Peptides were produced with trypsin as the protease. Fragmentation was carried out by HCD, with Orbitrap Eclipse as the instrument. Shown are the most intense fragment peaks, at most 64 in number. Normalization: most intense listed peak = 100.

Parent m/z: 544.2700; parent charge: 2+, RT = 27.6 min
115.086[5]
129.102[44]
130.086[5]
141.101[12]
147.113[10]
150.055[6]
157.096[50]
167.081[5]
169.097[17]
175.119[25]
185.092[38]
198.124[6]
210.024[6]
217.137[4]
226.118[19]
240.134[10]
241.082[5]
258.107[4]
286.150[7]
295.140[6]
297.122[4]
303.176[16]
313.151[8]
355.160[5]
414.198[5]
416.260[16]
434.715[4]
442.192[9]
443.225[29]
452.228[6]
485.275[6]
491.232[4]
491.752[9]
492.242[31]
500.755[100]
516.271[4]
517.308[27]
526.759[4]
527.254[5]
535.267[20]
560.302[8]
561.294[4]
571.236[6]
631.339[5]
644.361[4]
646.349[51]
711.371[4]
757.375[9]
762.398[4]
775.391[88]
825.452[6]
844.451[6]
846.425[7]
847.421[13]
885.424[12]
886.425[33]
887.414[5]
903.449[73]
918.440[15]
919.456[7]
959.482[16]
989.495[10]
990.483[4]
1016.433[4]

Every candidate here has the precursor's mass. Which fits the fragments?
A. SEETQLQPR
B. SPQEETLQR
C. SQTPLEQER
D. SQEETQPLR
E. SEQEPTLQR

B. b and y ion matches: 2 for A, 13 for B, 3 for C, 2 for D and 6 for E.

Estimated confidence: near certain
Matched peaks: a2 (157.10); b2-H2O (167.08); y1 (175.12); b2 (185.09); internal PQ-CO (198.12); internal PQ (226.12); internal QE (258.11); y2-NH3 (286.15); b3-H2O (295.14); y2 (303.18); b3 (313.15); internal PQE (355.16); a4 (414.20); y3 (416.26); b4 (442.19); y7-H2O++ (443.23); y7++ (452.23); y8-H2O++ (491.75); y8-NH3++ (492.24); y8++ (500.76); y4 (517.31); precursor-H2O++ (535.27); b5 (571.24); y5 (646.35); y6-H2O (757.38); y6 (775.39); y7-NH3 (886.43); y7 (903.45)